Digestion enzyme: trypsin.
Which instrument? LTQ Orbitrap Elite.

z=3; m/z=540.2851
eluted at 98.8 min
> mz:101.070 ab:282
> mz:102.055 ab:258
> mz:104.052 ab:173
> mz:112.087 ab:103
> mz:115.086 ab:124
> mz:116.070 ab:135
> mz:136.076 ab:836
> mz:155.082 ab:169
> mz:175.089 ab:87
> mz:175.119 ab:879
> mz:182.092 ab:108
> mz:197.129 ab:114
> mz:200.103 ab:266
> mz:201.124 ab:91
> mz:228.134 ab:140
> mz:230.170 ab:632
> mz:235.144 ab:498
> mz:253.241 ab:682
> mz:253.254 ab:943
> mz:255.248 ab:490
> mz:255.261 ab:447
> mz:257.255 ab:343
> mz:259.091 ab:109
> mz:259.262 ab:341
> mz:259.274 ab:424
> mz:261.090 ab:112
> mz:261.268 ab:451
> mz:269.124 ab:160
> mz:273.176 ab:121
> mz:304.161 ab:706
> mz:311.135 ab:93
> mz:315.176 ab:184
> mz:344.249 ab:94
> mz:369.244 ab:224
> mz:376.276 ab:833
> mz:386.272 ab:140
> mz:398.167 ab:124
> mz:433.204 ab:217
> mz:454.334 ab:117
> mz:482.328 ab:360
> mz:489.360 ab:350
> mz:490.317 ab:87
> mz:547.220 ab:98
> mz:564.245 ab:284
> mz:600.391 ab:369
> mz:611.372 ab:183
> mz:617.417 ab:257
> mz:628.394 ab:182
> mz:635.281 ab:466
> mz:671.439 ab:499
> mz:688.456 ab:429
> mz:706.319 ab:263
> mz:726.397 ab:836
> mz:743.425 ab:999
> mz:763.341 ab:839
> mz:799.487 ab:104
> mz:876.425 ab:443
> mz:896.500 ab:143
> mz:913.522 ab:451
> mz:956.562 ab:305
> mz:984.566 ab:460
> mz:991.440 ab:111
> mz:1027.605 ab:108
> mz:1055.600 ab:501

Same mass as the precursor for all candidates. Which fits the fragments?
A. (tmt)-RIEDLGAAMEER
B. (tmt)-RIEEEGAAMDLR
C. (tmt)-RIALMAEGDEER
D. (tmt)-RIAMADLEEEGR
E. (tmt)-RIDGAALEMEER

Select A ((tmt)-RIEDLGAAMEER). Matching b and y ions: 14 for A, 4 for B, 4 for C, 2 for D and 6 for E.

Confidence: 0.99
Peaks accounted for: 102.055: imm. E | 104.052: imm. M | 112.087: imm. R-NH3 | 175.119: y1 | 200.103: internal GAA | 230.170: intact tag | 259.091: internal EE | 261.090: internal ME | 304.161: y2 | 386.272: b1 | 433.204: y3 | 482.328: b2-NH3 | 547.220: y4-NH3 | 564.245: y4 | 611.372: b3-NH3 | 628.394: b3 | 635.281: y5 | 706.319: y6 | 726.397: b4-NH3 | 743.425: b4 | 763.341: y7 | 876.425: y8 | 896.500: b6-NH3 | 913.522: b6 | 984.566: b7 | 1027.605: a8 | 1055.600: b8